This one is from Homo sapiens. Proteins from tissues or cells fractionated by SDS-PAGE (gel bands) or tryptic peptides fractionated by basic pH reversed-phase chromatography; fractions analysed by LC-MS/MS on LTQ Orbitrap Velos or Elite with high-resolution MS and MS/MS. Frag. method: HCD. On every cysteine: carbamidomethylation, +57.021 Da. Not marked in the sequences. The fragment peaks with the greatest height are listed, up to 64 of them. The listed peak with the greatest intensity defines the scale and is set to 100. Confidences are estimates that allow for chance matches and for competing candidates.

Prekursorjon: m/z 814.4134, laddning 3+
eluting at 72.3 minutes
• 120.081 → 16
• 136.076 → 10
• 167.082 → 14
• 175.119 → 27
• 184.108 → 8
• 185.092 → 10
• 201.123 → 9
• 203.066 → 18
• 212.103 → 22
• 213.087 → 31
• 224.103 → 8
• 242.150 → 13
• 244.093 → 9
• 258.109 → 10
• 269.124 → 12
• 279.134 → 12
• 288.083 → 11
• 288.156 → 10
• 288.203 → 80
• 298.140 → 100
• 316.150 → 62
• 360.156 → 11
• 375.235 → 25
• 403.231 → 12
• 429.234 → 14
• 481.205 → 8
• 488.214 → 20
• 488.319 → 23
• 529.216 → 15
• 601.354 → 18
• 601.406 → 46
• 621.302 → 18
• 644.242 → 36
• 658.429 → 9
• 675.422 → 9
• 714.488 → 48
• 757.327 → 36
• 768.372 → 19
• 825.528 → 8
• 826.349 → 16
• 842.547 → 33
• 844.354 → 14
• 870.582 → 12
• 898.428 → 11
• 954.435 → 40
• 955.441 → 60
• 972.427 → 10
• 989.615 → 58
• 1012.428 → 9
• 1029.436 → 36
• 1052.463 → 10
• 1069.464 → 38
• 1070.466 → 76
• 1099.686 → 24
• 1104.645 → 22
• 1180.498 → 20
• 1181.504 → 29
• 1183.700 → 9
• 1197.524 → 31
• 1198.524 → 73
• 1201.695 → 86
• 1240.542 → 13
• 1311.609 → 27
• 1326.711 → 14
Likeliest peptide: [Carbamyl]-GSFGHDLSQGPNPDFQLLLSLR, 0.99
Modified residues: carbamylation on the N-terminus
Monoisotopic mass: 2440.2135 Da
Source protein: Pyridoxal phosphate homeostasis protein (PLPBP, O94903)
Measured neutral mass: 2440.218 Da
Residues the ladder does not order: G1-H5, P11-N12
Peak labels:
175.119  y1+
288.203  y2+
375.235  y3+
488.319  y4+
601.406  y5+
714.488  y6+
842.547  y7+
989.615  y8+
1104.645  y9+
1201.695  y10+
601.354  y10++
529.216  b5+
644.242  b6+
757.327  b7+
844.354  b8+
972.427  b9+
1029.436  b10+
1240.542  b12+
826.349  b8-H2O+
184.108  int(PN-CO)
185.092  int(PD-CO)
201.123  int(LS)
212.103  int(PN)
213.087  int(PD)
242.150  int(QL)
269.124  int(GPN)
298.140  int(DLS-H2O)
316.150  int(DLS)
360.156  int(PDF)
488.214  int(PDFQ)
120.081  immonium F